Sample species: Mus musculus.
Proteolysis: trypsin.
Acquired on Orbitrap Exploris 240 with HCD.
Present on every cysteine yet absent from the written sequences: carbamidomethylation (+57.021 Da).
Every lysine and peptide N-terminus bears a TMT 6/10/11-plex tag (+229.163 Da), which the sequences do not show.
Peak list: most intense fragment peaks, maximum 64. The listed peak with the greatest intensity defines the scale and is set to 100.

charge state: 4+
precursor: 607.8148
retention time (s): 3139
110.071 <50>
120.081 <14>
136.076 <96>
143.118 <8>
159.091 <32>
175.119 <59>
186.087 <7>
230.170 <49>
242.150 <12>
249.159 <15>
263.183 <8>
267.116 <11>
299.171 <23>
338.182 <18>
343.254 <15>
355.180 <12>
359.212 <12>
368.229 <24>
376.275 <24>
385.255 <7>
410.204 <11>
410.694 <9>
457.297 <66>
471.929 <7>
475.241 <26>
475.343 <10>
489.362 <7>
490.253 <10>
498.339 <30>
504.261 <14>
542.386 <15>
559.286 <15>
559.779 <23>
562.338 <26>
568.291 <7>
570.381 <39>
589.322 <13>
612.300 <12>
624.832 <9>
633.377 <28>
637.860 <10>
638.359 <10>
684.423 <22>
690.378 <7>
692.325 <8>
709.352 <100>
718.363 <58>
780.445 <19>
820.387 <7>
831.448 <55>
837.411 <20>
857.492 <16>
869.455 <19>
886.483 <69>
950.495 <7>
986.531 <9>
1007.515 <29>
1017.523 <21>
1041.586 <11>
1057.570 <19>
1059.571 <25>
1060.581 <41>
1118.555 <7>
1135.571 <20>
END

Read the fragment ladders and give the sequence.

The precursor sits at m/z 607.8148 with charge 4+, so the neutral mass is 2427.230 Da.

In the y series, reading runs from the C-terminus and begins at water plus a proton (19.018):
y1 175.119: +156.101 = R
y2 338.182: +163.063 = Y
y3 475.241: +137.059 = H
y4 612.300: +137.059 = H
y5 709.352: +97.052 = P
y6 837.411: +128.059 = Q
y7 950.495: +113.084 = L/I
y8 1007.515: +57.020 = G
y9 1135.571: +128.056 = Q
Remainder from the last y ion to MH+: 1292.67 = an unread stretch

The b ions, taken from the N-terminus, build up from a proton (1.007):
b1 343.254: +342.247 = L/I with the terminal +229.16
b2 457.297: +114.043 = N
b3 570.381: +113.084 = L/I
b4 684.423: +114.042 = N
b6 886.483: +202.060 = a gap consistent with A + M, or D + S
b7 1017.523: +131.040 = M

Given the precursor mass, the b ion at 1017.523 and the y ion at 1135.571 break bonds that are 276.15 apart: a gap consistent with L/I + Y

These singly charged ions give only part of the sequence: LNLN[202.060]M[276.15]QGLQPHHYR. L is written for L/I.

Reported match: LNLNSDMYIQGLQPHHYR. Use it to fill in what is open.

202.060 Da is SD, whose residues add up to 202.059.
276.15 Da is YI, whose residues add up to 276.147.
The peptide's calculated mass is 2427.232 Da.

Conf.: high
Matched peaks: 175.119 y1 | 338.182 y2 | 475.241 y3 | 612.300 y4 | 709.352 y5 | 355.180 y5^2 | 837.411 y6 | 950.495 y7 | 1007.515 y8 | 504.261 y8^2 | 1135.571 y9 | 568.291 y9^2 | 624.832 y10^2 | 343.254 b1 | 457.297 b2 | 570.381 b3 | 684.423 b4 | 886.483 b6 | 1017.523 b7 | 692.325 y5-17 | 820.387 y6-17 | 410.694 y6-17^2 | 1118.555 y9-17 | 559.779 y9-17^2 | 869.455 b6-17 | 542.386 a3 | 186.087 int. QG | 242.150 int. IQ | 299.171 int. IQG | 110.071 immonium H | 136.076 immonium Y | 230.170 cleaved tag